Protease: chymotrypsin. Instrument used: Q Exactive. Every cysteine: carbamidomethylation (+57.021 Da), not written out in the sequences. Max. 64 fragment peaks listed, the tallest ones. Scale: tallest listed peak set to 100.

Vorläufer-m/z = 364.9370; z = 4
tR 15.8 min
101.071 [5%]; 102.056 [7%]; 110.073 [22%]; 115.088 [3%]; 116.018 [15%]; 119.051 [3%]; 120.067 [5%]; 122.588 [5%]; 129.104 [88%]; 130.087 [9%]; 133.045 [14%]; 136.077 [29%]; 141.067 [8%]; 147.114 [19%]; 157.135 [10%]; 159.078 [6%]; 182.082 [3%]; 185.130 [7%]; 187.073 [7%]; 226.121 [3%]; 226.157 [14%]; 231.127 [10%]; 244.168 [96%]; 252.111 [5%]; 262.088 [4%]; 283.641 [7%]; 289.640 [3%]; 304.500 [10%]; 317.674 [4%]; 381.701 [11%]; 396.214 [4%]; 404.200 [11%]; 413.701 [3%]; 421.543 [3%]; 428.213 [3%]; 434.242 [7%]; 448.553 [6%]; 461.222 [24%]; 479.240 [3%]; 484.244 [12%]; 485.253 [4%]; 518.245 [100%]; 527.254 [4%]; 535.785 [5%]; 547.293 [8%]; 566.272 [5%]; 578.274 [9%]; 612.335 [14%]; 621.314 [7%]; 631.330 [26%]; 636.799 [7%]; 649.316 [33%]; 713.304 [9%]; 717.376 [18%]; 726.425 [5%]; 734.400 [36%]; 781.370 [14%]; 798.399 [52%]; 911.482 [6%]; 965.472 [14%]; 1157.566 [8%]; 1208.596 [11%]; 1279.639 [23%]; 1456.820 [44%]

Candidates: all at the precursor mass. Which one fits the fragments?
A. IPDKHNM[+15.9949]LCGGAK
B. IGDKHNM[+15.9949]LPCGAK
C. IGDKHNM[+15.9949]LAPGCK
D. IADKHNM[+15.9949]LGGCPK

D, which is IADKHNM[+15.9949]LGGCPK. b and y ions matched in the spectrum: 4 for A, 2 for B, 3 for C and 12 for D.

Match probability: 98%
Matched peaks:
- 110.07: Imm-H
- 122.59: y2²⁺
- 129.10: y1-H2O
- 130.09: y1-NH3
- 133.05: Imm-C(cam)
- 147.11: y1
- 157.14: a2
- 185.13: b2
- 226.16: y2-H2O
- 244.17: y2
- 404.20: y3
- 413.70: b7²⁺
- 448.55: y12³⁺
- 461.22: y4
- 518.25: y5
- 631.33: y6
- 636.80: y11²⁺
- 965.47: y9-CH4SO
- 1157.57: y10
- 1208.60: y11-CH4SO
- 1279.64: y12-CH4SO